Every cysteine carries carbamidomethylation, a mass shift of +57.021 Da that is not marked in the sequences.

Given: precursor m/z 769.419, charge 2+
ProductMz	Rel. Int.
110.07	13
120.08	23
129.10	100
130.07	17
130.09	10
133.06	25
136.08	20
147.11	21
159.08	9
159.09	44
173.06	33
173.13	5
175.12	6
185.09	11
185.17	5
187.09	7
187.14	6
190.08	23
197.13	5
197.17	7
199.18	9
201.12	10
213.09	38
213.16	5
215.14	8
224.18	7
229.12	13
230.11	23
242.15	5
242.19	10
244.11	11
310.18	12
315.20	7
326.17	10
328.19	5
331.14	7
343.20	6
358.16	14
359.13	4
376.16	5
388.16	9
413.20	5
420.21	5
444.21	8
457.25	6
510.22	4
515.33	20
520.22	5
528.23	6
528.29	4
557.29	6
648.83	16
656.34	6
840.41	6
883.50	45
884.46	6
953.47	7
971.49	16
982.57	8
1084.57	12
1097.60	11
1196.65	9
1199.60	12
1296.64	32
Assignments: y1 +K at 147.11; y2 +Y at 310.18; y3 +F at 457.25; y5 +QA at 656.34; y7 +DL at 884.46; y8 +S at 971.49; y9 +I at 1084.57; y10 +D at 1199.60; y11 +P at 1296.64; y11 2+ at 648.83; b2 +KL at 242.19; y1-H2O at 129.10; y1-NH3 at 130.09; y8-H2O at 953.47; b2-H2O at 224.18; int(LPD) at 326.17; int(PDIS) at 413.20; int(SDLQ) at 444.21; int(PDISD) at 528.23; F immonium at 120.08; Y immonium at 136.08
Proposed sequence: KLPDISDLQAFYK
Estimated confidence: very strong
Lower-ranked matches: none found
Molecular formula: C72H112N16O21
Theoretical neutral mass: 1536.8188 Da
Cleavages seen: 9 of 12
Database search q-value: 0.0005
Source protein: Probable arginine--tRNA ligase, cytoplasmic (rars-1, Q19825)

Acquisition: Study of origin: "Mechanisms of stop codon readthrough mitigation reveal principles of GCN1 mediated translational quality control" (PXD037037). The study's record names Caenorhabditis elegans and Homo sapiens. Worm lysates were used for GFP-Trap or UV-crosslinked biotinylated-probe mRNA pull-down. Bound proteins were digested on-bead with the iST kit (trypsin) and measured label-free on a Q Exactive HF. Digest: trypsin. How were the spectra acquired? On Q Exactive HF, using HCD.